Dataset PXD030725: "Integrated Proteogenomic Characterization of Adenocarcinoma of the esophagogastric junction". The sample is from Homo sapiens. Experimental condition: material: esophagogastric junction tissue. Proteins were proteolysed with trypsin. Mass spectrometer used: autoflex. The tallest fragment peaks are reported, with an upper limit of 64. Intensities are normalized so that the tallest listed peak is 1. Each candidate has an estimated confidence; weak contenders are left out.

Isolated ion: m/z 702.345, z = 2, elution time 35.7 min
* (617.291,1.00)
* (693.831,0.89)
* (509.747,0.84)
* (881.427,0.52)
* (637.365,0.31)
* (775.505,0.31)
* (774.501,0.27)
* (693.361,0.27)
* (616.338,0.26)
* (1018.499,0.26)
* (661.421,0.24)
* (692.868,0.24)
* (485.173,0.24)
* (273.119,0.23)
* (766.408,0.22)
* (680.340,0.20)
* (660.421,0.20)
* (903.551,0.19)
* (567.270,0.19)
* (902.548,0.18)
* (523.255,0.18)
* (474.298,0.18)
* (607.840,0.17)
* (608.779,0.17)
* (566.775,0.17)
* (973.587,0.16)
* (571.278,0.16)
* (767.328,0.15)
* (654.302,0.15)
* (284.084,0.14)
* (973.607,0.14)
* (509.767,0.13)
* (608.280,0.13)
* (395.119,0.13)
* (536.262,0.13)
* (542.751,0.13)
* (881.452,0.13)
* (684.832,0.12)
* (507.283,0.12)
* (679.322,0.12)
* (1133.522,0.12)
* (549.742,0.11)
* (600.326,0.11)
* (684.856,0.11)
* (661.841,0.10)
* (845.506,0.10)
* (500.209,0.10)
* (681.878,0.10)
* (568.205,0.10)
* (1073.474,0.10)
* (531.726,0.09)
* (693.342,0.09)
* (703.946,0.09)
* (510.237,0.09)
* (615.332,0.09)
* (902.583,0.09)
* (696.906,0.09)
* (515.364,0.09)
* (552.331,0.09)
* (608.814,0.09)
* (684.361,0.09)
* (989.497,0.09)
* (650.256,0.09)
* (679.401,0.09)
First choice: GITNHDEYSLVR (prob. 99%)
Intensity explained: 43%; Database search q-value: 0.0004; Species: Homo sapiens; Precursor neutral mass: 1402.675 Da; Peptide ends: one end was not made by the enzyme; Residues the ladder does not order: G1-I2, S9-R12
Fragment assignments: 474.298 = y4, 500.209 = b9-18^2+, 509.747 = y8^2+, 523.255 = b5, 566.775 = y9^2+, 608.280 = y10-18^2+, 608.779 = y10-17^2+, 617.291 = y10^2+, 637.365 = y5, 693.342 = parent-18^2+, 693.831 = parent-17^2+, 766.408 = y6, 767.328 = b7, 881.427 = y7, 1018.499 = y8